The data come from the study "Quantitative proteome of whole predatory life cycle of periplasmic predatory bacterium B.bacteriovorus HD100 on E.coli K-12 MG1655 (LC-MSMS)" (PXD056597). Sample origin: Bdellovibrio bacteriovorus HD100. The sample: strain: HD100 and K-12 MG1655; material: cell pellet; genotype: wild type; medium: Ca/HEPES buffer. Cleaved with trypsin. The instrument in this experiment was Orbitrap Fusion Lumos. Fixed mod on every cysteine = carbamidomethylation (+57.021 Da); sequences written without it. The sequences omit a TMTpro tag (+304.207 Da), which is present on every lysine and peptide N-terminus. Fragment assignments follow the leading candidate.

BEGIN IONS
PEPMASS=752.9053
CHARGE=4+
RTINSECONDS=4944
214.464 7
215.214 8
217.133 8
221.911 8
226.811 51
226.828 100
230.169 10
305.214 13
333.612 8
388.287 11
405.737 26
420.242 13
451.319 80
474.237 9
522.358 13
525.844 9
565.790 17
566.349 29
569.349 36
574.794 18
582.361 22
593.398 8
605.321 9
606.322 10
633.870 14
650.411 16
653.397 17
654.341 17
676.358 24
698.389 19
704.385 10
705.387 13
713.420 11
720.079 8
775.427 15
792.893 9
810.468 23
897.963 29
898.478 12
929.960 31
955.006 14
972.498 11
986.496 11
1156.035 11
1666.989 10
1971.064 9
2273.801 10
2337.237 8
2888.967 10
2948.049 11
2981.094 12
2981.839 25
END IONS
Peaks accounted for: [(451.319, "y1+ +K"), (566.349, "y2+ +D"), (713.420, "y3+ +F"), (810.468, "y4+ +P"), (405.737, "y4++"), (420.242, "b1+ +D"), (606.322, "b2+ +W"), (705.387, "b3+ +V"), (569.349, "b4++ +K"), (633.870, "b5++ +E"), (698.389, "b6++ +E"), (929.960, "b10++"), (986.496, "b11++ +L"), (305.214, "intact tag")]
Peptide: DWVKEEM[Oxidation]NSDLLNPFDK
Conf.: 0.90
Could also be: none
Chemical formula: C116[13C]21H213N25[15N]6O41S
Calculated mass: 3007.5783 Da
Mass error: +4.6 ppm
Explained intensity: 35%
Backbone bonds with an ion: 12 of 16
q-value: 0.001
Source protein: HD-GYP hydrolase domain containing protein (Bd2325, Q6MKR0)
Location: 89-105
Taxon: Bdellovibrio bacteriovorus
Neutral mass: 3007.592 Da